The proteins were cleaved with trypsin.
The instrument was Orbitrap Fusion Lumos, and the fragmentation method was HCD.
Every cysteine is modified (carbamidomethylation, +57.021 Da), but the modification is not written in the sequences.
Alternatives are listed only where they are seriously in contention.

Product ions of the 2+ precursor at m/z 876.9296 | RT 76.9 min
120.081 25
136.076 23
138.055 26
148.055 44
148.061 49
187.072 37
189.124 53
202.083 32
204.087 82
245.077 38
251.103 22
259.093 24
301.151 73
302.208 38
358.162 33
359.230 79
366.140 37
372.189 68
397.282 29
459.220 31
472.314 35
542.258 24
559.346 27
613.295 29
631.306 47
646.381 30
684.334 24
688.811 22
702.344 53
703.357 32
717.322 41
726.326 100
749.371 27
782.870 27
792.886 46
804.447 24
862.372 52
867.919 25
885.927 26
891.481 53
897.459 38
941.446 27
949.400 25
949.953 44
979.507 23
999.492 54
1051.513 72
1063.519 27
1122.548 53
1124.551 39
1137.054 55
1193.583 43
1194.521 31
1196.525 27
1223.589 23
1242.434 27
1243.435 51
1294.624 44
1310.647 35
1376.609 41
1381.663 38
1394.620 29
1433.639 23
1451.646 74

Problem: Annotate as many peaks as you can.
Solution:
mz,ion
189.124,y2+ +GL
302.208,y3+ +L
359.230,y4+ +G
472.314,y5+ +L
559.346,y6+ +S
646.381,y7+ +S
804.447,y9+ +SA
891.481,y10+ +S
1051.513,y11+ +C
1122.548,y12+ +A
1193.583,y13+ +A
1294.624,y14+ +T
1381.663,y15+ +S
202.083,b2+ +SN
301.151,b3+ +V
372.189,b4+ +A
459.220,b5+ +S
631.306,b7+ +TA
702.344,b8+ +A
862.372,b9+ +C
949.400,b10+ +S
1394.620,b15+
1451.646,b16+ +G
542.258,b6-H2O+
613.295,b7-H2O+
684.334,b8-H2O+
1376.609,b15-H2O+
1433.639,b16-H2O+
867.919,precursor-H2O++

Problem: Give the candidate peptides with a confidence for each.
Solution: SNVASTAACSSASSLGLGL [almost certain]

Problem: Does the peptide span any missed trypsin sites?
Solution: No site was missed.

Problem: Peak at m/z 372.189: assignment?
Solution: The signal at m/z 372.189 is annotated b4+: the first 4 residues (SNVA), charge 1+.